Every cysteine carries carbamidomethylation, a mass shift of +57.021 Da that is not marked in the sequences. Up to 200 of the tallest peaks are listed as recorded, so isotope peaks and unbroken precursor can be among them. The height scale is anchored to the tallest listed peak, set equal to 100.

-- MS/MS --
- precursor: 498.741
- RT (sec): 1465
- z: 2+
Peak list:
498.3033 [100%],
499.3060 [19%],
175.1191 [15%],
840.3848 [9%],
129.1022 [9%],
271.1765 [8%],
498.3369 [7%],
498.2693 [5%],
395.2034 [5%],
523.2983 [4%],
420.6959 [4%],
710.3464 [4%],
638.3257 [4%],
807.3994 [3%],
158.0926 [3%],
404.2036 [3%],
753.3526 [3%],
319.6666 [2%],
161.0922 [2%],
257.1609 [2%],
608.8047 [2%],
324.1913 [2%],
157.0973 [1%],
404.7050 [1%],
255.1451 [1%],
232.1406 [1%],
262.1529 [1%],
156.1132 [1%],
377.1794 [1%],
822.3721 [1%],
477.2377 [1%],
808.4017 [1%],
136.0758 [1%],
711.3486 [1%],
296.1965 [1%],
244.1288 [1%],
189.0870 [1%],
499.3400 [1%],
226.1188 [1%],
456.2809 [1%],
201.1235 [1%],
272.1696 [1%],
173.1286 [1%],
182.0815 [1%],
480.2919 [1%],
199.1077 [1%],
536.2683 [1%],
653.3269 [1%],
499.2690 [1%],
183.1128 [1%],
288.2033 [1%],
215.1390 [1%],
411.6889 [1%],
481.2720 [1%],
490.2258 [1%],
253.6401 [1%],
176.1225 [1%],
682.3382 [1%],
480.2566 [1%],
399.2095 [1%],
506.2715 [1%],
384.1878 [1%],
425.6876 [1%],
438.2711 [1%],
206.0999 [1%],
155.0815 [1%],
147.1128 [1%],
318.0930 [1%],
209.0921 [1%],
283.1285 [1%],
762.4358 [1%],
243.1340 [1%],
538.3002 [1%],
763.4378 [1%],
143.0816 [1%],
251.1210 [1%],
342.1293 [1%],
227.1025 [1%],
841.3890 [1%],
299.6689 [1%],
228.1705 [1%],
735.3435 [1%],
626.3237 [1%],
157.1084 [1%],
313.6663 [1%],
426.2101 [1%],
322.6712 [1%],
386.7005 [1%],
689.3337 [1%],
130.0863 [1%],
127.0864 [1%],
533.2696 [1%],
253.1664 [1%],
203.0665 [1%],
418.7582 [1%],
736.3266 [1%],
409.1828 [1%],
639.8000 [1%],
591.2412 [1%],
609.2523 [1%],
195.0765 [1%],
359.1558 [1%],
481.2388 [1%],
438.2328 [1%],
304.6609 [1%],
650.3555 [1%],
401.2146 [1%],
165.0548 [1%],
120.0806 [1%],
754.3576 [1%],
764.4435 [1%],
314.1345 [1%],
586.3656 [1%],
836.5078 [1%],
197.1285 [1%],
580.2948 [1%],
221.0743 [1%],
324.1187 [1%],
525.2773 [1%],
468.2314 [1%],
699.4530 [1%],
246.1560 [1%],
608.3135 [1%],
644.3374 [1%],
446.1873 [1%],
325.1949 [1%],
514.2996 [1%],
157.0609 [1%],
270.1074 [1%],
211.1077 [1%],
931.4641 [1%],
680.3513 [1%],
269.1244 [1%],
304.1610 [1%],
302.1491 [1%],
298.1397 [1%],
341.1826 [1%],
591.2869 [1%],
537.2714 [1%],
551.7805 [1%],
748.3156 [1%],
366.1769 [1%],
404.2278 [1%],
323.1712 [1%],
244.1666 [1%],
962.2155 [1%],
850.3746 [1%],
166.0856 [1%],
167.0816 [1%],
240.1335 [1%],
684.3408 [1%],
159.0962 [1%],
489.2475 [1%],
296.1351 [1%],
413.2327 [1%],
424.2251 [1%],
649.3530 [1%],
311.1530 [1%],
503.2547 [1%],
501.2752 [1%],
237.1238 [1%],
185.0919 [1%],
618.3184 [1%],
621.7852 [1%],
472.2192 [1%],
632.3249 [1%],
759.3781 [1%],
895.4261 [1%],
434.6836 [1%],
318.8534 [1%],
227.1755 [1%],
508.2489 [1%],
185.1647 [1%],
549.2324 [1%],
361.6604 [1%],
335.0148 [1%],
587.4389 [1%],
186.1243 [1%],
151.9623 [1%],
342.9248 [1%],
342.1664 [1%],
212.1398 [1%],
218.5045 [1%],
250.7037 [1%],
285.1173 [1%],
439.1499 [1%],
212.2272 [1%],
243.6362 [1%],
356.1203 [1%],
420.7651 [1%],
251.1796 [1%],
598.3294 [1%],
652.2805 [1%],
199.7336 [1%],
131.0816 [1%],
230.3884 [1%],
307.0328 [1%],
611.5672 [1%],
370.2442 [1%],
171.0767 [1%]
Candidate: (+43.01)-ISDDKYGR
Reliability: 99%
Chemical formula: C41H65N13O16; Monoisotopic mass: 995.4672 Da; Explained intensity: 26%; Backbone bonds with an ion: 7 of 7; Protein: Coatomer subunit delta (ARCN1, P48444); Residues: 305-312; Taxon: Homo sapiens; Residues the ladder does not order: none
Ions assigned: 129.1022: a1, 136.0758: imm(Y), 157.0973: b1, 157.1084: y1-H2O, 158.0926: y1-NH3, 159.0962: y1-NH3 iso1, 175.1191: y1, 176.1225: y1 iso1, 203.0665: int(SD), 226.1188: b2-H2O, 232.1406: y2, 244.1288: b2, 253.6401: y4-NH3²⁺, 262.1529: y4²⁺, 311.1530: y5-NH3²⁺, 318.0930: int(SDD), 319.6666: y5²⁺, 359.1558: b3, 377.1794: y6²⁺, 395.2034: y3, 411.6889: b7²⁺, 420.6959: y7²⁺, 446.1873: int(SDDK), 490.2258: precursor-NH3²⁺, 506.2715: y4-NH3, 523.2983: y4, 638.3257: y5, 735.3435: y6-H2O, 736.3266: y6-NH3, 748.3156: b6-NH3, 753.3526: y6, 754.3576: y6 iso1, 840.3848: y7, 841.3890: y7 iso1

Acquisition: Source species: Homo sapiens. Conditions of this sample: clinical group: histologically normal; time: fetal; material: ovary; extract: basic reversed-phase peptide fractionation; method: basic reversed-phase fractionation, LTQ Orbitrap Elite; fraction: 09. For digestion, trypsin was used. Tandem mass spectra were obtained by HCD.